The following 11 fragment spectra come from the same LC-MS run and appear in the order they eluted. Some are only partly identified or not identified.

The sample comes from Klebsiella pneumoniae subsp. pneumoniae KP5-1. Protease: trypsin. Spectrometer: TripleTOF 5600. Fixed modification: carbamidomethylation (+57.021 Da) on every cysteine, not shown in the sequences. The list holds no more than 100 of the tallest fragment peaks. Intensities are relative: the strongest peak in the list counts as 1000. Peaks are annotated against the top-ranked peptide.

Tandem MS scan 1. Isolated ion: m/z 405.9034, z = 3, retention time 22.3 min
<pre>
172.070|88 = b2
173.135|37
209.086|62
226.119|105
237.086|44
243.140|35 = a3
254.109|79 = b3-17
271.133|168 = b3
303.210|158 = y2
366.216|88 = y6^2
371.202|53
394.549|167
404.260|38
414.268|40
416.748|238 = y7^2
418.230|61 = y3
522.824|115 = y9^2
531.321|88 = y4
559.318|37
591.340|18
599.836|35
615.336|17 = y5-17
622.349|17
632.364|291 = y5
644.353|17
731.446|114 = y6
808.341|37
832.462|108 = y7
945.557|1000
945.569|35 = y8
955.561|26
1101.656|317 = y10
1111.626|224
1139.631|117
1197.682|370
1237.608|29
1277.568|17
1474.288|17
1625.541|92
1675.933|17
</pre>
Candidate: NGVLTVTIDKR
How sure: 99%
Formula: C52H94N16O17
Matched intensity: 43%
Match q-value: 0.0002
Order not fixed by the main ion series: K10-R11

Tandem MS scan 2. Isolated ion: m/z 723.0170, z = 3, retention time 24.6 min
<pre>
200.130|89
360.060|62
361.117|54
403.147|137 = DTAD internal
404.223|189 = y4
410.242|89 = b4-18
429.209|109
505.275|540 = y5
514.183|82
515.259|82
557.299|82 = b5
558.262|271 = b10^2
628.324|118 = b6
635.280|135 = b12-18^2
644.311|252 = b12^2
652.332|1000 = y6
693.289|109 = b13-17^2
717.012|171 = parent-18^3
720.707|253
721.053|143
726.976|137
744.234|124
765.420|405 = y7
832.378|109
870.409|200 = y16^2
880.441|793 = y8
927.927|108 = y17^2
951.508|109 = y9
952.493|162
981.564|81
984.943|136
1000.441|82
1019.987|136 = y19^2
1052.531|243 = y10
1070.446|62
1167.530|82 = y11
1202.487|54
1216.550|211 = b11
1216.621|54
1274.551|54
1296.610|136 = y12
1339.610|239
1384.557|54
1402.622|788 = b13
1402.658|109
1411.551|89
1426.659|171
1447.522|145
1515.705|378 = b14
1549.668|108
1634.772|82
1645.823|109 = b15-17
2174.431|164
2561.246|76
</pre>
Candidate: KAIDEAKDEDTADIFTAASR
How sure: 99%
Formula: C91H147N25O36
Matched intensity: 68%
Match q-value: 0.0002
Order not fixed by the main ion series: A2-I3, K7-D8, A17-R20

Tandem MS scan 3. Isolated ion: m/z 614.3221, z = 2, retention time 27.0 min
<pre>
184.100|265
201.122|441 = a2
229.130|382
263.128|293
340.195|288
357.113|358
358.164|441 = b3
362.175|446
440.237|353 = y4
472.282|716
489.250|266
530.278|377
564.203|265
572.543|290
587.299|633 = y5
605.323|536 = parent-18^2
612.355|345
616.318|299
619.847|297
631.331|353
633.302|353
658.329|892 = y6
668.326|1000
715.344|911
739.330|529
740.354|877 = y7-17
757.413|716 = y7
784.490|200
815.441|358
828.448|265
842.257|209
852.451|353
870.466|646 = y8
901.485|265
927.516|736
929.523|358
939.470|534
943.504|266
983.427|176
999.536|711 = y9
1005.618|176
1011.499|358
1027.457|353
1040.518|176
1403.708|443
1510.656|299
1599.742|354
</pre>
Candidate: EVELVAFAGHR
How sure: 99%
Formula: C55H86N16O16
Matched intensity: 31%
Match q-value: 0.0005
Organism: Klebsiella pneumoniae
Order not fixed by the main ion series: E1-V2, A8-R11

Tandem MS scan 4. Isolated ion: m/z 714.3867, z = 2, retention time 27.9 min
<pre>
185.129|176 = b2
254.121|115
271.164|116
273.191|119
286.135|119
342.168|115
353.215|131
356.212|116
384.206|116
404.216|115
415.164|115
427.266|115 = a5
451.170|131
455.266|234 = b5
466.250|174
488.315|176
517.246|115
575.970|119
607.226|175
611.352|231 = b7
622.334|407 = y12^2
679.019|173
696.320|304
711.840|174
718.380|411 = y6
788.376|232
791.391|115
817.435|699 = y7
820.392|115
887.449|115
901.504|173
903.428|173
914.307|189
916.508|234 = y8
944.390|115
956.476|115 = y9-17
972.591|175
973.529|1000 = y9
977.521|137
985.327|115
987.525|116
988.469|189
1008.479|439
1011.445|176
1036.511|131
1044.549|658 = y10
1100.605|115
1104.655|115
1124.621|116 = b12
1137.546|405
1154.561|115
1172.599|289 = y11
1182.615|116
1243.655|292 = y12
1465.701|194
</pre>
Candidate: LAAQAGVVTEALER
How sure: 90%
Formula: C61H106N18O21
Matched intensity: 43%
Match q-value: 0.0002
Order not fixed by the main ion series: L1-A2, T9-L12, E13-R14

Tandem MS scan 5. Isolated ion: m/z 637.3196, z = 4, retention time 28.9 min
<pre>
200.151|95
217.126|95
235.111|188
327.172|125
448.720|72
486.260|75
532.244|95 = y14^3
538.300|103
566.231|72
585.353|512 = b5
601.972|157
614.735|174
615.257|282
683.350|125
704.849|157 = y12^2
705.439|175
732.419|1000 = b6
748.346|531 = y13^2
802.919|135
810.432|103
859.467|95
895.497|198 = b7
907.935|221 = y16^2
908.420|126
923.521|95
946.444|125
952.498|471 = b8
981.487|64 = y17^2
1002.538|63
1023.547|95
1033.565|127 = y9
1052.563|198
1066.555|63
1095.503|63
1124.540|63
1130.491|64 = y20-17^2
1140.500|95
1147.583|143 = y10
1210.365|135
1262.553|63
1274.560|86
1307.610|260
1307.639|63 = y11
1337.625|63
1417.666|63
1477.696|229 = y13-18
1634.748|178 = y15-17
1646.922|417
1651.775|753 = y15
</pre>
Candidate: IRPFAFYGVSTCNTTEQDKLAK
How sure: 90%
Formula: C113H176N30O35S
Matched intensity: 54%
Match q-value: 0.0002
Order not fixed by the main ion series: I1-A5, T14-K22

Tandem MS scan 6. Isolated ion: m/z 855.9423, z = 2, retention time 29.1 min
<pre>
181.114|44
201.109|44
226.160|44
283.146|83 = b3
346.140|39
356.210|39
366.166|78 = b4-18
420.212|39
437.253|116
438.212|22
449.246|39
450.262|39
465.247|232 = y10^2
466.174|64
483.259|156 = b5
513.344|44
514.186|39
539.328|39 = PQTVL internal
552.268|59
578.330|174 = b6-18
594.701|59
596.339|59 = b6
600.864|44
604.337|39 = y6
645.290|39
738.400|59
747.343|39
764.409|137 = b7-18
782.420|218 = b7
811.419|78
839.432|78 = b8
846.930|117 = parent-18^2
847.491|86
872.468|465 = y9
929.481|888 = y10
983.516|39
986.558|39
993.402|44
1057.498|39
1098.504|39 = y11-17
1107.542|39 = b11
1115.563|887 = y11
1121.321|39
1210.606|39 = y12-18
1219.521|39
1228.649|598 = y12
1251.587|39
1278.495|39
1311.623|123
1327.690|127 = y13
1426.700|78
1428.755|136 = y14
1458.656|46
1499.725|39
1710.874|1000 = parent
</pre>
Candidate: GPQTVLWGPGNSAGTIR
How sure: 90%
Formula: C75H119N23O23
Matched intensity: 77%
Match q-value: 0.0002
Order not fixed by the main ion series: G1-Q3, P9-N11, S12-R17

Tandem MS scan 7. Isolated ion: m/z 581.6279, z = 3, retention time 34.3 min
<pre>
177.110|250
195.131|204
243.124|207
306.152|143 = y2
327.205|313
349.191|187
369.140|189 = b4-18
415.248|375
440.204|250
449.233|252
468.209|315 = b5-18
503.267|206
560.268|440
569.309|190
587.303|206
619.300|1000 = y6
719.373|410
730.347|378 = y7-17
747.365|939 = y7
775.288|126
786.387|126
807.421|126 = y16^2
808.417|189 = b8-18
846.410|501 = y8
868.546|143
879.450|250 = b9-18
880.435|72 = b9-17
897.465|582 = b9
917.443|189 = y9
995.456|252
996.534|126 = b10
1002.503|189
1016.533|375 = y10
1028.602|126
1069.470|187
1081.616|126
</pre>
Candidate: EAADVLQVAVQGANAMR
How sure: 90%
Formula: C72H123N23O25S
Matched intensity: 53%
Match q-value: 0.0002
Order not fixed by the main ion series: A2-Q7, G12-A15, M16-R17

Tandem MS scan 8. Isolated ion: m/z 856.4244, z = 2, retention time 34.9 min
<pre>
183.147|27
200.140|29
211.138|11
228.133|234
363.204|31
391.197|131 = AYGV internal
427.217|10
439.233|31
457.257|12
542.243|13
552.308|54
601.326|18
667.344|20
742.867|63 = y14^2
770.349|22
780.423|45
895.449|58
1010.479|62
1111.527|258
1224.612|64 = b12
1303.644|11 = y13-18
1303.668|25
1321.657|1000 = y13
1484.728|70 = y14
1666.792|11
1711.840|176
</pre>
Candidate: RAYGVTMMGSIGDVVR
How sure: 60%
Other candidates: something unlisted - 40%

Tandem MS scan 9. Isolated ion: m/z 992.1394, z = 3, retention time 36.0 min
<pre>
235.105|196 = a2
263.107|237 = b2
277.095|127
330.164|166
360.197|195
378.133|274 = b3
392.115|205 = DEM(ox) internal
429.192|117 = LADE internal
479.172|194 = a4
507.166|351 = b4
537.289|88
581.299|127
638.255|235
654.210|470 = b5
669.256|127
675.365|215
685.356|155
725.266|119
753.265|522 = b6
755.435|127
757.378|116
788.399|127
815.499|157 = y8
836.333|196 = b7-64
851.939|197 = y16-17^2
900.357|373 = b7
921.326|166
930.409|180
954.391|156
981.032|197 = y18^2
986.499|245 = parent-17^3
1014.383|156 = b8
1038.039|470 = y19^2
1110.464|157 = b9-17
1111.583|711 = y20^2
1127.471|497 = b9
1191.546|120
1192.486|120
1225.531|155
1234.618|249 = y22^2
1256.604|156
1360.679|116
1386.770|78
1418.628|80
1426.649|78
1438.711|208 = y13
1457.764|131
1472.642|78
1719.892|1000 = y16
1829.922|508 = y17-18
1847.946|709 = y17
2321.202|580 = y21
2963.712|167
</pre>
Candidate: DFDEM(ox)VFNIQPLADENHQTLAAVVNK
How sure: 90%
Formula: C130H200N34O44S
Matched intensity: 71%
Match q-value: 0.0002
Order not fixed by the main ion series: D1-F2, P11-A13, D14-Q18, T19-K26

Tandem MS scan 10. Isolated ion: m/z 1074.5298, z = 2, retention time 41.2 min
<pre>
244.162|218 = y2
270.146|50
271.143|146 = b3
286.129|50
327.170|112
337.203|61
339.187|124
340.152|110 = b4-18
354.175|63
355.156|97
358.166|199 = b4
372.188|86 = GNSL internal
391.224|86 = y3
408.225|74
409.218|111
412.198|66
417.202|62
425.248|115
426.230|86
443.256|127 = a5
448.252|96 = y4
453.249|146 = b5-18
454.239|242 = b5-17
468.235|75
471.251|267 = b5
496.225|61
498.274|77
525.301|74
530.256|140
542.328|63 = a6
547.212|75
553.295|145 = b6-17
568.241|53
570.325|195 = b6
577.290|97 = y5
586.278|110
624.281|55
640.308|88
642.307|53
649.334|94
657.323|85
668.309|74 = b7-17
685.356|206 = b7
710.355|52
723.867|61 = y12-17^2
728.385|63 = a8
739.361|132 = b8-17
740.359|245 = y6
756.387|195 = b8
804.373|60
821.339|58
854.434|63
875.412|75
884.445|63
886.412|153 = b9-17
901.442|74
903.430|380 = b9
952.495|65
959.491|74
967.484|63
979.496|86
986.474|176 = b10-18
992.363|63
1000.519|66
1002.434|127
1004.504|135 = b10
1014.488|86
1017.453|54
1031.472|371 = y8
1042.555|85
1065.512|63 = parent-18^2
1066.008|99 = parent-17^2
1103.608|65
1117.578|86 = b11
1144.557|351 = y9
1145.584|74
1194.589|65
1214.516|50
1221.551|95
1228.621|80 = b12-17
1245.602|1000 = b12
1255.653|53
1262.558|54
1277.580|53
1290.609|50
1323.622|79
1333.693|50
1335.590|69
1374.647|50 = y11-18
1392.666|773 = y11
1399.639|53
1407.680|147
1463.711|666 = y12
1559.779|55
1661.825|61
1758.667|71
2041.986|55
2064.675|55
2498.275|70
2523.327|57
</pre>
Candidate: VGNSLVDAFTLQYYEGFPK
How sure: 99%
Formula: C101H146N22O30
Matched intensity: 62%
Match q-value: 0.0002
Order not fixed by the main ion series: V1-N3, P18-K19

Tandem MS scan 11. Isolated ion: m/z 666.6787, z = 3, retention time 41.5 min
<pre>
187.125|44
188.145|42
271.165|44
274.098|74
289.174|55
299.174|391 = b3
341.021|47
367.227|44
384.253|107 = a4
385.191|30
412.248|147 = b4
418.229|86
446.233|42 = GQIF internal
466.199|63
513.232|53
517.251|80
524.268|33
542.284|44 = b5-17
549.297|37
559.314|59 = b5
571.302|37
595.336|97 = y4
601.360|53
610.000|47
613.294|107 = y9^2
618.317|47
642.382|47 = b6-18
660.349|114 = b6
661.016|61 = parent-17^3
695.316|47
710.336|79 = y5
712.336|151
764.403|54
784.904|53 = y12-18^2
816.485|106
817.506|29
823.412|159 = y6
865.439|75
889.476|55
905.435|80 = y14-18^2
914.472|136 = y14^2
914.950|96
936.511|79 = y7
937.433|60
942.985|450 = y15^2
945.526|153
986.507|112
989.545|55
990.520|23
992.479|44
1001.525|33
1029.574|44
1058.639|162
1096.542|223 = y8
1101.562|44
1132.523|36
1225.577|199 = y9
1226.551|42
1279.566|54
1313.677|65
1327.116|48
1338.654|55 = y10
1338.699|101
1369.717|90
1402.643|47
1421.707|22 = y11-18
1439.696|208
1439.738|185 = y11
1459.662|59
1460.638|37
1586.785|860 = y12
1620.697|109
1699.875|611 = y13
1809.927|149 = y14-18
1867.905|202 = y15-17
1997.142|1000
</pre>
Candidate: IGQIFTLECILDEYRK
How sure: 99%
Formula: C90H144N22O27S
Matched intensity: 53%
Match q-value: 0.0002
Order not fixed by the main ion series: E13-K16